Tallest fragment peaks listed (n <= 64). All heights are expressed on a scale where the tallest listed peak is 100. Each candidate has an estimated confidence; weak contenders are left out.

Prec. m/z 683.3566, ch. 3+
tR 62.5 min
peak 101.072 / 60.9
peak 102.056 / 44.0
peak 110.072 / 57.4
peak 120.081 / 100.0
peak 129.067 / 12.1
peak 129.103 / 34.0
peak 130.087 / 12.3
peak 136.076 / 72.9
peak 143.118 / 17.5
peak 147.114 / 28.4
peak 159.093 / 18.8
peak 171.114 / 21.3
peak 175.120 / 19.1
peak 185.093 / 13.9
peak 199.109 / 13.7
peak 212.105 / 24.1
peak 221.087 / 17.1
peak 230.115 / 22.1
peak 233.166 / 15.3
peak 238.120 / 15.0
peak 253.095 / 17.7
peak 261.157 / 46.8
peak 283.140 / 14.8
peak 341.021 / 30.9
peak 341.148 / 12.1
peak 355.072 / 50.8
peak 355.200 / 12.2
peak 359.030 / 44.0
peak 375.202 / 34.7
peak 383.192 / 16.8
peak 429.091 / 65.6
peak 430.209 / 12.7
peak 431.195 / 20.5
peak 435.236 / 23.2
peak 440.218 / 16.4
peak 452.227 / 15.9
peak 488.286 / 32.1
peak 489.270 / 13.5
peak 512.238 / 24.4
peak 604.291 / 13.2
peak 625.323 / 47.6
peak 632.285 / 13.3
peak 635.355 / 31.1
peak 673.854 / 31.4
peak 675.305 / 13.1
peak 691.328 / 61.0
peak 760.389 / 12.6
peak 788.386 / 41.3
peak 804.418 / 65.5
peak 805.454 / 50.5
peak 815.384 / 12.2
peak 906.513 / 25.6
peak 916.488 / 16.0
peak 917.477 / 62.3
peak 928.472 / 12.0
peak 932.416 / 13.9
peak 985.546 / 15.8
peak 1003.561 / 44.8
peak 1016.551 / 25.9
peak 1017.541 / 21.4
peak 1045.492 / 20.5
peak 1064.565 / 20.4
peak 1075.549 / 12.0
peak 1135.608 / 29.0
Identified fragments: 120.081 F immonium, 136.076 Y immonium, 101.072 Q immonium, 805.454 y_7, 625.323 b_6, 261.157 y_2, 1003.561 y_9, 102.056 E immonium, 788.386 b_7, 375.202 y_3, 129.103 y_1-H2O, 488.286 y_4, 635.355 y_5, 147.114 y_1, 906.513 y_8, 512.238 int(PN(deam)GLE), 1045.492 b_9, 383.192 b_4, 985.546 y_9-H2O, 675.305 int(PN(deam)GLEY), 760.389 a_7, 130.087 y_1-NH3, 355.200 a_4
Match: LPN(deam)GLEYEQPTGLFINNK
P(correct): 0.90
Mods: deamidation on N3
Formula: C93H142N22O30
Monoisotopic mass: 2047.0262 Da
Precursor mass error: +10.6 ppm
Matched intensity: 45%
Cleavages seen: 11 of 17
From protein: Potassium-activated aldehyde dehydrogenase, mitochondrial (ALD4, P46367)
Residues: 35-52
Organism: Saccharomyces cerevisiae
Order not shown by the fragments: L1-G4, L5-E6, E8-Q9, G12-L13

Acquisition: Sample from Saccharomyces cerevisiae. Conditions of this sample: material: mitochondria; genotype: fmp40 deletion; method: Orbitrap Exploris 480, DDA positive mode. The proteins had been digested by trypsin. Acquired with HCD fragmentation.